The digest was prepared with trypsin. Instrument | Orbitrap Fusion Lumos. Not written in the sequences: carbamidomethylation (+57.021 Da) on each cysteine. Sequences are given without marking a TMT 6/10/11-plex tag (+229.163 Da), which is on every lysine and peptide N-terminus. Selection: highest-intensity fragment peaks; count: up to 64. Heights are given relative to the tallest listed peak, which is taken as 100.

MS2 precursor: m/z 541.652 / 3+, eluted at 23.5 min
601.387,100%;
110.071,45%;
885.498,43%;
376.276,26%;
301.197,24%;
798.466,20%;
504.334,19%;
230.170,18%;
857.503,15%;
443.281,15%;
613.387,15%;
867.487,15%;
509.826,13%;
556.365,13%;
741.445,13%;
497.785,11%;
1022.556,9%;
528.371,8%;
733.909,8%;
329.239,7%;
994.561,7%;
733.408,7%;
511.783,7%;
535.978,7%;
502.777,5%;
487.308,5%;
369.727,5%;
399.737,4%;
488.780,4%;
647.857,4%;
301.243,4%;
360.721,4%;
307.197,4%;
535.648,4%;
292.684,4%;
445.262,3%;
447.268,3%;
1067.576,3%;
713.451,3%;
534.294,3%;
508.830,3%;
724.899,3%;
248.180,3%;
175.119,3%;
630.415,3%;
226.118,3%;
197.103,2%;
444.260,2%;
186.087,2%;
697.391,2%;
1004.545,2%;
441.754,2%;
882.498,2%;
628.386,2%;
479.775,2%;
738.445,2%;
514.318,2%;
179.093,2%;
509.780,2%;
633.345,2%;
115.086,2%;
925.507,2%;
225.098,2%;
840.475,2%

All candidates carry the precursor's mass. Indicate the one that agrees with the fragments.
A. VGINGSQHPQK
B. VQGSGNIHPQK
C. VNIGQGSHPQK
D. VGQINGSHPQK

C. Matched fragment ions of the b and y series: 12 for A, 12 for B, 20 for C and 16 for D.

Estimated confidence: very high, 99%
Peak labels:
mz,ion
376.276,y1
504.334,y2
601.387,y3
301.197,y3^2+
738.445,y4
369.727,y4^2+
882.498,y6
441.754,y6^2+
1067.576,y8
534.294,y8^2+
647.857,y10^2+
329.239,b1
443.281,b2
556.365,b3
613.387,b4
741.445,b5
798.466,b6
885.498,b7
1022.556,b8
511.783,b8^2+
487.308,y2-17
292.684,y3-17^2+
867.487,b7-18
1004.545,b8-18
502.777,b8-18^2+
301.243,a1
528.371,a3
713.451,a5
857.503,a7
994.561,a8
535.648,prec-18^3+
535.978,prec-17^3+
186.087,GQ internal
197.103,SH-28 internal
225.098,SH internal
226.118,PQ internal
110.071,immonium H
230.170,tag ion